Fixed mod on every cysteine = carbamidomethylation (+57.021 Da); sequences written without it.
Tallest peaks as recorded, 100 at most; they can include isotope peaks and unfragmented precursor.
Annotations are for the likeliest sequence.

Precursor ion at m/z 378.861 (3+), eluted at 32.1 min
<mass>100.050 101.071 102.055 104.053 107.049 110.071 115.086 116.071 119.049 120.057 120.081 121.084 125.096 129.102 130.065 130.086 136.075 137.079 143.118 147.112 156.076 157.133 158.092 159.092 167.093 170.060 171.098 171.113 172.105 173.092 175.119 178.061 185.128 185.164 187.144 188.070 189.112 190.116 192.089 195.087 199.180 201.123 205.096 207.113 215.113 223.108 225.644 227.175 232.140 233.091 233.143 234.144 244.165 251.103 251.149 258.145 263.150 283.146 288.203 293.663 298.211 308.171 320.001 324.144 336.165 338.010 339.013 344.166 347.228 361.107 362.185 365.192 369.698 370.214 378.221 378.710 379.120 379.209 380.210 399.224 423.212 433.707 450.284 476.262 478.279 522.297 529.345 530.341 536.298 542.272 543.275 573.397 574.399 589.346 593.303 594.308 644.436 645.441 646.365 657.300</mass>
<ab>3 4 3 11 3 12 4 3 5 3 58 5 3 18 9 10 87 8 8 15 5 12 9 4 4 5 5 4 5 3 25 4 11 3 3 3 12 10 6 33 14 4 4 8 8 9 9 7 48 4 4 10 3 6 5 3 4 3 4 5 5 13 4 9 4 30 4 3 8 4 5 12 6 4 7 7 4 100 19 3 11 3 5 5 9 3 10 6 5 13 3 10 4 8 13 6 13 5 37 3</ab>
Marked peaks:
110.07  Imm-H
120.08  Imm-F
121.08  Imm-F isotope
136.08  Imm-Y
137.08  Imm-Y isotope
143.12  int(IG-28)
158.09  y1-17
167.09  a2
171.11  int(IG)
175.12  y1
195.09  b2
205.10  int(FG)
215.11  y2-17
232.14  y2
233.14  y2 isotope
251.15  int(HI)
308.17  b3
362.19  y3-17
365.19  b4
399.22  int(IGLD)
450.28  a5
478.28  b5
542.27  y4
543.28  y4 isotope
593.30  b6
594.31  b6 isotope
657.30  y5
Likeliest peptide: GHIGLDYFGR, probability 99%
Modifications: none
Elemental formula: C52H75N15O14
Calculated mass: 1133.5618 Da
Bond coverage: 7 of 9
Neutral mass: 1133.561 Da
Residues the ladder does not order: G1-H2, Y7-F8

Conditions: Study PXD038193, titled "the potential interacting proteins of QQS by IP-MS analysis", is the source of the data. Material from Arabidopsis thaliana was analysed. Digest: trypsin. Fragment spectra were generated by HCD and measured on LTQ.